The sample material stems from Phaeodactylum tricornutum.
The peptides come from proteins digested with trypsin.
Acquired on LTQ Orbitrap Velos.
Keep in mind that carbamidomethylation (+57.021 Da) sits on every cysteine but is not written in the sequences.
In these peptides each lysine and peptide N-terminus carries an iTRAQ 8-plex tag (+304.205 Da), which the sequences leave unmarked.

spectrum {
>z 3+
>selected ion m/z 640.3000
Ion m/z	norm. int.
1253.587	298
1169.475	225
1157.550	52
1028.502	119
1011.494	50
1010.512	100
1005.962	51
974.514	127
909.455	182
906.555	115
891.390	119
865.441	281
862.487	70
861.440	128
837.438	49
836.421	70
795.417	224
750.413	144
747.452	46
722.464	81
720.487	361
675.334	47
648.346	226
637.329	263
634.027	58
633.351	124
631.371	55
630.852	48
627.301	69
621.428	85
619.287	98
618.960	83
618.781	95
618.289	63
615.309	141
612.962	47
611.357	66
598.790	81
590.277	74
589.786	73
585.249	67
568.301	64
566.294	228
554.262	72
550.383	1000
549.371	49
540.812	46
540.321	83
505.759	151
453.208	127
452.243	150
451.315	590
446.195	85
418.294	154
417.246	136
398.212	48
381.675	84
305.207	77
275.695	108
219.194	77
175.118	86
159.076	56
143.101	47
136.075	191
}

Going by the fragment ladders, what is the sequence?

With m/z 640.3000 and charge 3+, the precursor has a neutral mass of 1917.878 Da.

y ions in order from the C-terminus, measured from water plus a proton (19.018):
y1 175.118: +156.100 = R
y3 453.208: +278.090 = a gap that may be D + Y, or F + M, or M + M(+15.99) (this step gives no order)
y4 566.294: +113.086 = L/I
y5 637.329: +71.035 = A
y6 750.413: +113.084 = L/I
y7 865.441: +115.028 = D
y8 1028.502: +163.061 = Y
y9 1157.550: +129.048 = E
From the last y ion to the intact peptide (MH+): 761.34 = a gap of unknown composition

b series (read from the N-terminus; start 1.007, a proton):
b1 452.243: +451.236 = M(+15.99) with the terminal +304.21
b2 615.309: +163.066 = Y
b4 891.390: +276.081 = a gap that may be E + M(+15.99) (this step gives no order)
b6 1169.475: +278.085 = a gap that may be D + Y, or M + M(+15.99) (this step gives no order)

b 615.309 plus y 1157.550 differs from the neutral mass plus two protons by 147.03 = M(+15.99)

That gives M(ox)YM(ox)EYDLAL[gap 278.090]R; these steps do not settle the rest. L is written for L/I.

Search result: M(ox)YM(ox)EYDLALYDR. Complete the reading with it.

Gap 278.090 -> YD (278.090)
Peptide mass: 1917.880 Da (calculated).

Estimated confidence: 0.99
What each peak is: immonium Y (136.08), y1 (175.12), b1 (452.24), y3 (453.21), y4 (566.29), b2 (615.31), y5 (637.33), y6 (750.41), y7 (865.44), b4 (891.39), y8 (1028.50), y9 (1157.55), b6 (1169.48)